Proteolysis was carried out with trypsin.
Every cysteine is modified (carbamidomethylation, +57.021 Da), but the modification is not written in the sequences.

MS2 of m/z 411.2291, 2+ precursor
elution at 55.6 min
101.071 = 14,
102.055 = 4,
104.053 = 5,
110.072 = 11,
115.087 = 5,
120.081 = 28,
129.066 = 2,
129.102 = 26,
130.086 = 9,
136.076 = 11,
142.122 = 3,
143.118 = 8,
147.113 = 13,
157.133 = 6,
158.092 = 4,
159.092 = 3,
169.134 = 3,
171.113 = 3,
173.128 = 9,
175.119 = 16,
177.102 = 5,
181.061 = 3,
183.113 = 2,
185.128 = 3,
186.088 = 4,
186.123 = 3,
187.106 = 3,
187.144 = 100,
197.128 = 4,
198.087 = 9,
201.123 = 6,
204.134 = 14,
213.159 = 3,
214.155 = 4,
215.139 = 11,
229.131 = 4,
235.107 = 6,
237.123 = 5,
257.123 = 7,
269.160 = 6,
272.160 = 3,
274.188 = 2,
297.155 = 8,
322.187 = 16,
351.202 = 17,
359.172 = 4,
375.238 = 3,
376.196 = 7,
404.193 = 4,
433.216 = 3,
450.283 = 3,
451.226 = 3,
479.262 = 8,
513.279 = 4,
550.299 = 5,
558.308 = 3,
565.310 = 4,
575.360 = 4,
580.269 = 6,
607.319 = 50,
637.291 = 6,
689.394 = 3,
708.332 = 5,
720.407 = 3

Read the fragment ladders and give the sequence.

Precursor (2+) at m/z 411.2291: neutral mass 820.444 Da.

y series (read from the C-terminus; start 19.018, water plus a proton):
y1 147.113: +128.095 = K
y2 204.134: +57.021 = G
y3 351.202: +147.068 = F
y? 479.262: +128.060 = a gap, perhaps Q, or A + G
y? 550.299: +71.037 = A
y? 607.319: +57.020 = G
y? 720.407: +113.088 = L/I
Remainder from the last y ion to MH+: 101.04 = T

The b ions, taken from the N-terminus, build up from a proton (1.007):
b2 215.139: +214.132 = a gap, perhaps L/I + T
b3 272.160: +57.021 = G

Result: TLGA<128.060>FGK, incomplete where a mass is shown. L = Leu or Ile.

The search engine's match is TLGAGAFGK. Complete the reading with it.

The gap of 128.060 is GA, calculated 128.059.
Peptide mass: 820.444 Da (calculated).

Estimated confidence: 99%
Fragment assignments:
a2+: 187.144
y7+: 607.319
immonium F: 120.081
y1-H2O+: 129.102
y3+: 351.202
internal GA-CO: 101.071
y2+: 204.134
y1+: 147.113
b2+: 215.139
y1-NH3+: 130.086
y5+: 479.262
internal LG-CO: 143.118
internal GAGA: 257.123
y6+: 550.299
internal GAG: 186.088
b2-H2O+: 197.128
y2-H2O+: 186.123
y8+: 720.407
internal LG: 171.113
b3+: 272.160
y2-NH3+: 187.106
internal GA: 129.066